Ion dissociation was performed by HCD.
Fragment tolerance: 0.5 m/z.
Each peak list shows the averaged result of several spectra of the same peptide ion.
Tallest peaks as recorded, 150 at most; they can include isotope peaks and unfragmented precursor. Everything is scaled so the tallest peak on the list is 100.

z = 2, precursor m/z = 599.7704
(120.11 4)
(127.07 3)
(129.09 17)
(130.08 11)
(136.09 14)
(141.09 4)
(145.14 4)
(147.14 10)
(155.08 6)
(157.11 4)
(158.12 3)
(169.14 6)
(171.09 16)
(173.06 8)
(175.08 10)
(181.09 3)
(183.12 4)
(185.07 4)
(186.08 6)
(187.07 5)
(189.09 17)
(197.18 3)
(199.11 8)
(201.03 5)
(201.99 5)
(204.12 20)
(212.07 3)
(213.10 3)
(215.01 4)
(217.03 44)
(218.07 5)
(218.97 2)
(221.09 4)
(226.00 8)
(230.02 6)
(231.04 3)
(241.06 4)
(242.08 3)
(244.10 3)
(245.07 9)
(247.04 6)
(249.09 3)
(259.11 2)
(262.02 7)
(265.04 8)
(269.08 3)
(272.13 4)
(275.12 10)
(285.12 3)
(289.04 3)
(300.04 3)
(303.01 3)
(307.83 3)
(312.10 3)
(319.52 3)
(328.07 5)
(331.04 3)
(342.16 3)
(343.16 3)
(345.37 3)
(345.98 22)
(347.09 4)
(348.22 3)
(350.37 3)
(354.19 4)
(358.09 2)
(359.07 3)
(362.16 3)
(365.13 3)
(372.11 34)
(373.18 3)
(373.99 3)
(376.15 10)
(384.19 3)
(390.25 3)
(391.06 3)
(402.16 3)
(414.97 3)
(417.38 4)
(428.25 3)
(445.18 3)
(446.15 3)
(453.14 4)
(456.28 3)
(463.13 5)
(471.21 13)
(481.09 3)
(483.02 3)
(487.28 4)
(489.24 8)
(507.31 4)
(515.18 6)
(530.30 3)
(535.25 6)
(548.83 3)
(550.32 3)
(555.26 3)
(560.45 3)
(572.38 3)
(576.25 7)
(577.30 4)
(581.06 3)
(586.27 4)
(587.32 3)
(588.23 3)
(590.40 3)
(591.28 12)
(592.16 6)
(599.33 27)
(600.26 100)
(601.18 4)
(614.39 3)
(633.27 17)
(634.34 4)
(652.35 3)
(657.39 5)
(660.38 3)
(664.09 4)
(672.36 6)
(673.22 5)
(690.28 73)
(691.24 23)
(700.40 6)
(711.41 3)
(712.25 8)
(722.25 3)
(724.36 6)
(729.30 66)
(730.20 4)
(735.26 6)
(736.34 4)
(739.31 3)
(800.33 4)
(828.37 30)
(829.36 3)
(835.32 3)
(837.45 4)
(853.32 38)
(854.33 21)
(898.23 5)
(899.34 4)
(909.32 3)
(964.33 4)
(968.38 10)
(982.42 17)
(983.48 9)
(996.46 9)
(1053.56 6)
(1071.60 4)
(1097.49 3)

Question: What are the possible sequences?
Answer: TDEYGGSLSNR
Assignment confidence: 99%

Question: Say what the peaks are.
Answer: 175.08 (y1), 289.04 (y2), 376.15 (y3), 489.24 (y4), 576.25 (y5), 633.27 (y6), 690.28 (y7), 853.32 (y8), 982.42 (y9), 1097.49 (y10), 217.03 (b2), 345.98 (b3), 157.11 (y1-H2O), 272.13 (y2-NH3), 358.09 (y3-H2O), 359.07 (y3-NH3), 471.21 (y4-H2O), 835.32 (y8-H2O), 199.11 (b2-H2O), 328.07 (b3-H2O), 189.09 (a2), 136.09 (imm Y), 634.34 (y6 iso1), 691.24 (y7 iso1), 854.33 (y8 iso1), 983.48 (y9 iso1)

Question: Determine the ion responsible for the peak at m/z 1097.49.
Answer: The ion observed at m/z 1097.49 is y10. It represents the last 10 residues (DEYGGSLSNR), charge 1+.

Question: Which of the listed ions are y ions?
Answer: y1, y2, y3, y4, y5, y6, y7, y8, y9 and y10.